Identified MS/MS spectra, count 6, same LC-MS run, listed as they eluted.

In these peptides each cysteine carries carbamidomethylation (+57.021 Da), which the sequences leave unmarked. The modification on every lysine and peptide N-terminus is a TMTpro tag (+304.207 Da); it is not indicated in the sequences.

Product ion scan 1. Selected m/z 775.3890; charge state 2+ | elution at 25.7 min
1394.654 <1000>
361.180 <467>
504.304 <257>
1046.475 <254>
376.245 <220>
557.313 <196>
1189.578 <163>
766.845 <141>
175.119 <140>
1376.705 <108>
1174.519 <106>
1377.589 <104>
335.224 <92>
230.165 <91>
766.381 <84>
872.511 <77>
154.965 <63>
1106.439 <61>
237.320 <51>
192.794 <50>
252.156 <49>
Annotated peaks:
175.119: y1 +R
361.180: y3 +GE
1046.475: y10
1174.519: y11 +Q
376.245: b1 +A
504.304: b2 +Q
1189.578: b9
766.381: parent-H2O 2+
Top candidate: AQPAAETTDGER (very likely, 90%)

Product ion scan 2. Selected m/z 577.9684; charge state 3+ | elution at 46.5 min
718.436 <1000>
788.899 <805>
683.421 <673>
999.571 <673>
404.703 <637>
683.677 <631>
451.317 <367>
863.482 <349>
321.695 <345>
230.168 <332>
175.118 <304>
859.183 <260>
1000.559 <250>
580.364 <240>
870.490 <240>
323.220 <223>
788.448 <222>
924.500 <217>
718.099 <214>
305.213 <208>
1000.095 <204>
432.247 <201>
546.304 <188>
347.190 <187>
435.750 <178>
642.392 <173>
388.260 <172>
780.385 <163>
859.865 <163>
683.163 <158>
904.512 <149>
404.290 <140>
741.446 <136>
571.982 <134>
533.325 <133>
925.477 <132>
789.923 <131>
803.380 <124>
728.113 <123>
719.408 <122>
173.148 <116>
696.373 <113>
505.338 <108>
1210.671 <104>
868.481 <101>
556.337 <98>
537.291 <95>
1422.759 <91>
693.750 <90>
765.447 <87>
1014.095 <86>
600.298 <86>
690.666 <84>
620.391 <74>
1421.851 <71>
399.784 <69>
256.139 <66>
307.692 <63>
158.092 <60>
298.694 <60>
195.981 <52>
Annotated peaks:
175.118: y1 +R
347.190: y5 2+
404.703: y6 2+ +D
600.298: y9 2+ +YLD
404.290: b1 +V
533.325: b2 +E
924.500: b5 +YLD
158.092: y1-NH3
505.338: a2
305.213: intact tag
Top candidate: VEYLDDRNTFR (very likely, 90%)

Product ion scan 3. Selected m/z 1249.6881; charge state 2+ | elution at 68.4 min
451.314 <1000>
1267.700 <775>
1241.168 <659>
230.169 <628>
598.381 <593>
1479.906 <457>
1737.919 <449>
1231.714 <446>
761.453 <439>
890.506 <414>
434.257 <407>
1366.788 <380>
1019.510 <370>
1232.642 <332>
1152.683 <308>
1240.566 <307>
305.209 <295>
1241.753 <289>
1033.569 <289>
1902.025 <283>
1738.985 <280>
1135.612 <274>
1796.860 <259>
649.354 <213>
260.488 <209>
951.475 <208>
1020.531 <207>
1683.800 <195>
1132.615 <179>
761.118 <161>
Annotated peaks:
451.314: y1 +K
598.381: y2 +F
761.453: y3 +Y
890.506: y4 +E
1132.615: y6 +IE
1231.714: y7 +V
434.257: b1 +E
649.354: b3 +SQ
1152.683: b5 +AK
1267.700: b6 +D
1366.788: b7 +V
1737.919: b10 +IEE
1241.168: parent-NH3 2+
Top candidate: ESQAKDVIEEYFK (near certain, 99%)

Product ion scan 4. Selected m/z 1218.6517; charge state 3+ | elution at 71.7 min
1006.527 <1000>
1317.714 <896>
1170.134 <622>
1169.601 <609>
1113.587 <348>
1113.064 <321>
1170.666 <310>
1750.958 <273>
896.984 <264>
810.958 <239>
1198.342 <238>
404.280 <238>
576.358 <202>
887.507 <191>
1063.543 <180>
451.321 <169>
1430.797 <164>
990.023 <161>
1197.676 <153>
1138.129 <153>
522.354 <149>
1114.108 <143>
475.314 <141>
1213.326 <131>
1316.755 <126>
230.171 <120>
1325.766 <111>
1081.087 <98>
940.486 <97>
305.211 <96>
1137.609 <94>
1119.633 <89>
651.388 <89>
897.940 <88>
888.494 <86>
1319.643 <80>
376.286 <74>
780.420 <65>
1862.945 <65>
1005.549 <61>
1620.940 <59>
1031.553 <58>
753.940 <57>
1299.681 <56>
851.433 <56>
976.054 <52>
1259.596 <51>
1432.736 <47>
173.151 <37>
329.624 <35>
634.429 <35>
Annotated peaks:
451.321: y1 +K
522.354: y2 +A
651.388: y3 +E
1006.527: y6 +PEE
1119.633: y7 +I
1317.714: y9 +PT
1430.797: y10 +L
888.494: y13 2+ +VM(ox)V
404.280: b1 +V
475.314: b2 +A
576.358: b3 +T
887.507: b6 +PVD
1299.681: y9-H2O
1432.736: y20-H2O 2+
376.286: a1
305.211: intact tag
Top candidate: VATPVDWKNGDSVM(ox)VLPTIPEEEAK (near certain, 98%)

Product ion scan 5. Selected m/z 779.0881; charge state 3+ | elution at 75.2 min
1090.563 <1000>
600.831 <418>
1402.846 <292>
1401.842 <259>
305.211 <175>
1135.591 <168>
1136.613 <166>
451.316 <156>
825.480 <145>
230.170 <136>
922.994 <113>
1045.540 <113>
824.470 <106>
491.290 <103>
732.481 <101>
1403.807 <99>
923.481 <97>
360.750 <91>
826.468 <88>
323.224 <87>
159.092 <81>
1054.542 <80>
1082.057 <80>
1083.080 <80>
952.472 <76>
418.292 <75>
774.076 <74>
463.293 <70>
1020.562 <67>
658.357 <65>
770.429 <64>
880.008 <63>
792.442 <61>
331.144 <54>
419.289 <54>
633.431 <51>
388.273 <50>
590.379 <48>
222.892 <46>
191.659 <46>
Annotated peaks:
451.316: y1 +K
360.750: y3 2+ +LR
600.831: y7 2+
658.357: y8 2+ +D
922.994: y13 2+
491.290: b1 +W
792.442: b4 +STL
1020.562: b6 +VE
1135.591: b7 +D
463.293: a1
159.092: imm(W)
305.211: intact tag
Top candidate: WSTLVEDYGMELRK (very likely, 90%)

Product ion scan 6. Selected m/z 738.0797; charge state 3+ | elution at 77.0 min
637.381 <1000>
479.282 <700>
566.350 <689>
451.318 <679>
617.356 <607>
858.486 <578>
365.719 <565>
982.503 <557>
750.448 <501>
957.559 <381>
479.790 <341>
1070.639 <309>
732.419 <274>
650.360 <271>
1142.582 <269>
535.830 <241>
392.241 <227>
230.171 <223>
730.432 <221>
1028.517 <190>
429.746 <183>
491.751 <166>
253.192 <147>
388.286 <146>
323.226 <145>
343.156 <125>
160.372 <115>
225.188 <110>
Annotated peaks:
451.318: y1 +K
566.350: y2 +D
637.381: y3 +A
750.448: y4 +L
1142.582: y7 +NDY
392.241: b1 +S
617.356: b4 +PAG
730.432: b5 +L
858.486: b6 +Q
957.559: b7 +V
1070.639: b8 +L
732.419: parent-NH3 3+
343.156: internal-LND
Top candidate: SPAGLQVLNDYLADK (near certain, 99%)

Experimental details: Species in the dataset: Homo sapiens and Bos taurus. Protease for the digest: trypsin. Fragmentation: HCD; instrument: Orbitrap Ascend.